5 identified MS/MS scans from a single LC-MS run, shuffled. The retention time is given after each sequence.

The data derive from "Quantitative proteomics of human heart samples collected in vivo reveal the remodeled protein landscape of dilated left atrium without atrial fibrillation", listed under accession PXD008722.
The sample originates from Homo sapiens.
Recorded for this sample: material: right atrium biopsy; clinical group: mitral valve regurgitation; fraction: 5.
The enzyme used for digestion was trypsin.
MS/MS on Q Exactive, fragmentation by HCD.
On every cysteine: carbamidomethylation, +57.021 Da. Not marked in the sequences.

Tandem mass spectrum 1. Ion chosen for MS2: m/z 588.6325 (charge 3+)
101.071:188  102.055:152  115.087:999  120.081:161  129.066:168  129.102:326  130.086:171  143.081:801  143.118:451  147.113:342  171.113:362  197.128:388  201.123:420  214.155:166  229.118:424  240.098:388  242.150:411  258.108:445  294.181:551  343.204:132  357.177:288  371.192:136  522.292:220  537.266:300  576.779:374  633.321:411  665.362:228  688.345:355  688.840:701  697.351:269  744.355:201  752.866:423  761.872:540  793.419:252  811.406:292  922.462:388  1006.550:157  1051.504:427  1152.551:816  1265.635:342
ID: AAVEQLTEEQKNEFK, very strong
Peak labels: 101.071 (imm(Q)); 102.055 (imm(E)); 115.087 (a2); 120.081 (imm(F)); 129.102 (y1-H2O); 130.086 (y1-NH3); 143.081 (b2); 143.118 (internal AV-CO); 147.113 (y1); 171.113 (internal AV); 201.123 (internal VE-CO); 214.155 (a3); 229.118 (internal VE); 240.098 (internal EQ-H2O); 242.150 (b3); 258.108 (internal EQ); 294.181 (y2); 357.177 (internal VEQ); 371.192 (b4); 537.266 (y4); 576.779 (y9(2+)); 633.321 (y10(2+)); 665.362 (y5); 688.345 (y11-H2O(2+)); 688.840 (y11-NH3(2+)); 697.351 (y11(2+)); 752.866 (y12-H2O(2+)); 761.872 (y12(2+)); 793.419 (y6); 811.406 (y13(2+)); 922.462 (y7); 1051.504 (y8); 1152.551 (y9); 1265.635 (y10)
RT: 27.8 min

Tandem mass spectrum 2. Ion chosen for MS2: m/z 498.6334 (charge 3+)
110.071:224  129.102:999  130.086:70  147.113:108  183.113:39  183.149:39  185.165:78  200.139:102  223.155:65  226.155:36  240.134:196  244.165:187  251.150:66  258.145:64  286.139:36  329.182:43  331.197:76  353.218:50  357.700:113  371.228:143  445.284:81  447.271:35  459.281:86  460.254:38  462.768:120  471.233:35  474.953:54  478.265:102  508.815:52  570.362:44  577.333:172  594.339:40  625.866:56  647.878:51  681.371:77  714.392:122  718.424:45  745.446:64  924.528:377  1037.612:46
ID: AKEKIPLHVFSPK, very strong
Peak labels: 110.071 (imm(H)); 129.102 (y1-H2O); 130.086 (y1-NH3); 147.113 (y1); 183.113 (b2-NH3); 200.139 (b2); 223.155 (internal LH-CO); 226.155 (y2-H2O); 240.134 (internal KE-H2O); 244.165 (y2); 251.150 (internal LH); 258.145 (internal KE); 329.182 (b3); 331.197 (y3); 353.218 (internal EKI-H2O); 357.700 (y6(2+)); 371.228 (internal EKI); 447.271 (internal PLHV); 459.281 (b8(2+)); 460.254 (y4-H2O); 462.768 (y8(2+)); 471.233 (internal HVFS); 474.953 (y12(3+)); 478.265 (y4); 508.815 (b9(2+)); 570.362 (b5); 577.333 (y5); 594.339 (internal PLHVF); 625.866 (b11(2+)); 647.878 (y11(2+)); 681.371 (internal PLHVFS); 714.392 (y6); 924.528 (y8); 1037.612 (y9)
RT: 24.1 min

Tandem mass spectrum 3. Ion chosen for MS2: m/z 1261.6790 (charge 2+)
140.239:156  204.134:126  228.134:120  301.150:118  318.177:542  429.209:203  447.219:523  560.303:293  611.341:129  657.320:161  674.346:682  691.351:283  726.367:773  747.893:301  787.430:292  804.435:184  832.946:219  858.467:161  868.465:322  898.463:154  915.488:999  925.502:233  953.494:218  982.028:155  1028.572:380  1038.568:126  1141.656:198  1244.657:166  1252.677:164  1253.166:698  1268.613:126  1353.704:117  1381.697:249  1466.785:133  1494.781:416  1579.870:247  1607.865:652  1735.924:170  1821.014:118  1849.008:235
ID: FRGHLDNISNNLLIGAINIENGK, very strong
Peak labels: 204.134 (y2); 228.134 (internal NI); 301.150 (y3-NH3); 318.177 (y3); 429.209 (y4-H2O); 447.219 (y4); 560.303 (y5); 611.341 (b5); 657.320 (y6-NH3); 674.346 (y6); 691.351 (b12(2+)); 726.367 (b6); 747.893 (b13(2+)); 787.430 (y7); 804.435 (b14(2+)); 832.946 (b15(2+)); 858.467 (y8); 868.465 (b16(2+)); 898.463 (y9-NH3); 915.488 (y9); 925.502 (a8); 953.494 (b8); 982.028 (b18(2+)); 1028.572 (y10); 1038.568 (b19(2+)); 1141.656 (y11); 1252.677 (p-H2O(2+)); 1253.166 (p-NH3(2+)); 1268.613 (b11); 1353.704 (a12); 1381.697 (b12); 1466.785 (a13); 1494.781 (b13); 1579.870 (a14); 1607.865 (b14); 1735.924 (b16); 1821.014 (a17); 1849.008 (b17)
RT: 52.4 min

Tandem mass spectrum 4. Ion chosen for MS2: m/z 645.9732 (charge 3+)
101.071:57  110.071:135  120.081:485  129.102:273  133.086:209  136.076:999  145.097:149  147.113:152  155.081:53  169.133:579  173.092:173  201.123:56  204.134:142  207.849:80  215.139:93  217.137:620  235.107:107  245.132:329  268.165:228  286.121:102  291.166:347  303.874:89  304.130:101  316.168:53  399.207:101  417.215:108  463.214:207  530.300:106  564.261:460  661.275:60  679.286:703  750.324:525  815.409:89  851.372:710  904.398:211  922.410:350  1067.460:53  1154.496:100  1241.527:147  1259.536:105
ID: LMATLFSSYATADTGDSGK, very strong
Peak labels: 120.081 (imm(F)); 129.102 (y1-H2O); 136.076 (imm(Y)); 145.097 (internal AT-CO); 147.113 (y1); 155.081 (internal AT-H2O); 173.092 (internal AT); 204.134 (y2); 215.139 (internal TL); 217.137 (a2); 235.107 (internal FS); 245.132 (b2); 286.121 (internal MAT-H2O); 291.166 (y3); 304.130 (internal MAT); 316.168 (b3); 399.207 (b4-H2O); 417.215 (b4); 463.214 (y5); 530.300 (b5); 564.261 (y6); 661.275 (y7-H2O); 679.286 (y7); 750.324 (y8); 851.372 (y9); 904.398 (y10-H2O); 922.410 (y10); 1067.460 (y11-H2O); 1154.496 (y12-H2O); 1241.527 (y13-H2O); 1259.536 (y13)
RT: 59.6 min

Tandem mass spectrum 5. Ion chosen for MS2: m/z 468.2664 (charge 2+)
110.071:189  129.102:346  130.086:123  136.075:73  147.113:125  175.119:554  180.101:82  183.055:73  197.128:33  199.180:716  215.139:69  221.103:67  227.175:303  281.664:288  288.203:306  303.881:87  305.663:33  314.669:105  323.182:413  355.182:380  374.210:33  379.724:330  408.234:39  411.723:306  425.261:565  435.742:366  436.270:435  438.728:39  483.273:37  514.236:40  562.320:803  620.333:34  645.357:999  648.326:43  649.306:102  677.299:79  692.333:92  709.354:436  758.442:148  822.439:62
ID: LLM(ox)HHIR, very strong
Peak labels: 110.071 (imm(H)); 175.119 (y1); 199.180 (a2); 227.175 (b2); 281.664 (y4(2+)); 288.203 (y2); 323.182 (y5-CH4SO(2+)); 355.182 (y5(2+)); 374.210 (b3); 379.724 (y6-CH4SO(2+)); 408.234 (y3-NH3); 411.723 (y6(2+)); 425.261 (y3); 562.320 (y4); 620.333 (a5); 645.357 (y5-CH4SO); 648.326 (b5); 692.333 (y5-NH3); 709.354 (y5); 758.442 (y6-CH4SO); 822.439 (y6)
RT: 8.3 min